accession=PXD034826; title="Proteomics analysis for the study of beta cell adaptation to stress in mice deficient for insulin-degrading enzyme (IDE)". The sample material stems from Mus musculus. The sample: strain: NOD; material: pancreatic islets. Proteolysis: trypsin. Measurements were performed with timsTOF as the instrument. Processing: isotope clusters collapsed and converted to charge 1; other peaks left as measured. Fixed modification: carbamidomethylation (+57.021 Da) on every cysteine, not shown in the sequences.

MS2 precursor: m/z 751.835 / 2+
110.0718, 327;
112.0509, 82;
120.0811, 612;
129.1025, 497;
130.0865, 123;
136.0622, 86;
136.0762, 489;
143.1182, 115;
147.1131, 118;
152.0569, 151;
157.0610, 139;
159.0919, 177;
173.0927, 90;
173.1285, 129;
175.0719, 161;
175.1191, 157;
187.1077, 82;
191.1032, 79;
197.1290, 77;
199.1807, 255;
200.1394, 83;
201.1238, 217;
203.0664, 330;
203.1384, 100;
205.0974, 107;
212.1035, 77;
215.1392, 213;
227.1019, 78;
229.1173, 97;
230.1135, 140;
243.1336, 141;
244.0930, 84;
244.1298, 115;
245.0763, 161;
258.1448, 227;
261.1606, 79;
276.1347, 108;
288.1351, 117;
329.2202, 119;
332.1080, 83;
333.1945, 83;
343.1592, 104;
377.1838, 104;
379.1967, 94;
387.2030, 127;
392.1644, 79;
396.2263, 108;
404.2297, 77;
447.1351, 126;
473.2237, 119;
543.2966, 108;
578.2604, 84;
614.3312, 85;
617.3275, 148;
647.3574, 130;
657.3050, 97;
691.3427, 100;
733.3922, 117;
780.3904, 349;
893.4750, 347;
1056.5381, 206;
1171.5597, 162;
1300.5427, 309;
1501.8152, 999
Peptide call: SDEDYLYREELA - 99%
PTMs: none | Elemental formula: C65H95N15O26 | Calculated mass: 1501.6573 Da | Intensity explained: 27% | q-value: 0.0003 | Protein: NADPH--cytochrome P450 reductase (Por, P37040) | Residues: 569-580 | Species: Mus musculus | Neutral mass: 1501.655 Da | Cleavage: one end was not made by the enzyme | Residues the ladder does not order: S1-D2, R8-E10, L11-A12
Interpreted peaks: 136.0762 = Imm-Y, 175.0719 = a2, 203.0664 = b2, 203.1384 = y2, 332.1080 = b3, 447.1351 = b4, 578.2604 = internal-YREE, 617.3275 = y5, 780.3904 = y6, 893.4750 = y7, 1056.5381 = y8, 1171.5597 = y9, 1300.5427 = b10